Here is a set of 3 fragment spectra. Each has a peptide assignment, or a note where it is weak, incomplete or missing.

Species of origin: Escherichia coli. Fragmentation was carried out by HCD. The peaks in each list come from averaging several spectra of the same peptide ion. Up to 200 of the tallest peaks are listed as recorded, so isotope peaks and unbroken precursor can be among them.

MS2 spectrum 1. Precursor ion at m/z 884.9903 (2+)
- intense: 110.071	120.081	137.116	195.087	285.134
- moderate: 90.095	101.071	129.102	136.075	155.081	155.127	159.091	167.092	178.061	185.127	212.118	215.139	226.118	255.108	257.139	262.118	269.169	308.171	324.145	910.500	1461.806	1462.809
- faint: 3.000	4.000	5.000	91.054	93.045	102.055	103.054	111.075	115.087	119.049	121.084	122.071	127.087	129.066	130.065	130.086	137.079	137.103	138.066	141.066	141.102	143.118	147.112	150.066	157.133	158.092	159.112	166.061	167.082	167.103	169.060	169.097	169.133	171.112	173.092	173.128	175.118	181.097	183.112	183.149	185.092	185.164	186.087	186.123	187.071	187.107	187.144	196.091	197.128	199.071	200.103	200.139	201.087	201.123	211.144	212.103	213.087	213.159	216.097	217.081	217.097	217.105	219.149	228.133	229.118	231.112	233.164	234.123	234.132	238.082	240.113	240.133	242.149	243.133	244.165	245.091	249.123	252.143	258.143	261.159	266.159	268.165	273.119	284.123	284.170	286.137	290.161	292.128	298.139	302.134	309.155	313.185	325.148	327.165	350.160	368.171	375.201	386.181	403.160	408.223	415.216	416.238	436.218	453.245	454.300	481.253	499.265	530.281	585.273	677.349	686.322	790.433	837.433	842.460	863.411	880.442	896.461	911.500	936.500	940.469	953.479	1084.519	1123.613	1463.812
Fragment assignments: 185.127 y1 +R(+10); 910.500 y7; 1123.613 y9 +NV; 1461.806 y13; 195.087 b2 +GH; 308.171 b3 +I; 290.161 b3-H2O; 167.092 a2; 226.118 internal PGA; 242.149 internal GAL; 268.165 internal IPG; 453.245 internal PGALN; 102.055 imm E; 110.071 imm H; 159.091 imm W; 111.075 imm H 13C; 196.091 b2 13C; 911.500 y7 13C; 1462.809 y13 13C; 1463.812 y13 13C2
Call: GHIPGALNVPWTELVR(+10)
Est. probability: 0.90
Mods: a heavy SILAC label on R16
Calculated monoisotopic mass: 1767.9660 Da
Protein match: 3-mercaptopyruvate sulfurtransferase (sseA, P31142)
Taxon: Escherichia coli

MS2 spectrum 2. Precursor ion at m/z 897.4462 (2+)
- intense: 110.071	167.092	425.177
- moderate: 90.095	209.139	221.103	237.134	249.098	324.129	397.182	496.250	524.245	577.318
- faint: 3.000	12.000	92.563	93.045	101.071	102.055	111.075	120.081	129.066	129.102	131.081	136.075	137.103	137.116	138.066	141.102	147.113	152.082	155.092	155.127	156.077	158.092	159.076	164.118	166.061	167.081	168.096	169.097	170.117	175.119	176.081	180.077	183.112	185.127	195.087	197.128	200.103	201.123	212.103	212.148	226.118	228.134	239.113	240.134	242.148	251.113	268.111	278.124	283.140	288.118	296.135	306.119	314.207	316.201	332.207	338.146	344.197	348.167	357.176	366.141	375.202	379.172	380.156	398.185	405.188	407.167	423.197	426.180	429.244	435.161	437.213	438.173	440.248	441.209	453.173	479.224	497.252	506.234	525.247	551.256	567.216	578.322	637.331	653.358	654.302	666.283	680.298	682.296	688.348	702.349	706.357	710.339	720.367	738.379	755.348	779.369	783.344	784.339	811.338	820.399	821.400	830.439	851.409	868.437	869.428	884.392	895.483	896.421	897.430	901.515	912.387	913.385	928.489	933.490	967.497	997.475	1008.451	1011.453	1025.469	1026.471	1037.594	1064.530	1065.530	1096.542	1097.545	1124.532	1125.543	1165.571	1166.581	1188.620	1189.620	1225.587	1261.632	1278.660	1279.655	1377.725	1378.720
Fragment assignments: 147.113 y1 +K; 868.437 y7; 159.076 b2 +SA; 288.118 b3 +E; 425.177 b4 +H; 524.245 b5 +V; 637.331 b6 +L; 738.379 b7 +T; 710.339 b12^2; 129.102 y1-H2O; 407.167 b4-H2O; 506.234 b5-H2O; 720.367 b7-H2O; 131.081 a2; 397.182 a4; 496.250 a5; 314.207 internal VLT; 338.146 internal AEH; 357.176 internal LNE; 437.213 internal AEHV; 102.055 imm E; 110.071 imm H; 111.075 imm H 13C; 398.185 a4 13C; 426.180 b4 13C; 497.252 a5 13C; 525.247 b5 13C; 869.428 y7 13C
Call: SAEHVLTM(cam)LNEHEVK
Est. probability: 0.60
Competing matches: SAEHVLTMLNEH(cam)EVK (prob. 0.35)
Protein match: Glutamine synthetase (glnA, P0A9C5)
Taxon: Escherichia coli

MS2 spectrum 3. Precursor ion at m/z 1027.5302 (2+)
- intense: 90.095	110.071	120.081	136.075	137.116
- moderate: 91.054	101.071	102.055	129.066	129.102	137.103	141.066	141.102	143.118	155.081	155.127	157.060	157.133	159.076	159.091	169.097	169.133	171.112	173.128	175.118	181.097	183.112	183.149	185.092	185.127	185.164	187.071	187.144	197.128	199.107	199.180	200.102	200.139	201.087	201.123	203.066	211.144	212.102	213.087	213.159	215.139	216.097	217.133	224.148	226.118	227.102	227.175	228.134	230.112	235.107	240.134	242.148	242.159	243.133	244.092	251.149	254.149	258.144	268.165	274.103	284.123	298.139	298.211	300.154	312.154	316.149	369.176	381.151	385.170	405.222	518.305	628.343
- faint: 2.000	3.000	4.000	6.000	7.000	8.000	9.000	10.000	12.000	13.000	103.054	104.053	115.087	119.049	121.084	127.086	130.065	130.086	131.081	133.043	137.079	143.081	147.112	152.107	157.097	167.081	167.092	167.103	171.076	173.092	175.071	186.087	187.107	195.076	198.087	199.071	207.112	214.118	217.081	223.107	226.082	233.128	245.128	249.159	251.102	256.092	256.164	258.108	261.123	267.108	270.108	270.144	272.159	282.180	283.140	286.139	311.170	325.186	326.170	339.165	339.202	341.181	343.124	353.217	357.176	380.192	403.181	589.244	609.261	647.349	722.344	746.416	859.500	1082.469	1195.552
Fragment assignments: 155.127 y1 +K(+8); 242.159 y2 +S; 405.222 y3 +Y; 518.305 y4 +L; 647.349 y5 +E; 746.416 y6 +V; 859.500 y7 +I; 203.066 b2 +SD; 316.149 b3 +L; 403.181 b4 +S; 589.244 b6 +AD; 1082.469 b10; 1195.552 b11 +L; 137.116 y1-H2O; 224.148 y2-H2O; 298.139 b3-H2O; 385.170 b4-H2O; 175.071 a2; 102.055 imm E; 110.071 imm H; 136.075 imm Y; 137.079 imm Y 13C
Call: SDLSADINEHLIVELYSK(+8)
Est. probability: 0.90
Mods: a heavy SILAC label on K18
Calculated monoisotopic mass: 2053.0459 Da
Protein match: Small ribosomal subunit protein uS4 (rpsD, P0A7V8)
Taxon: Escherichia coli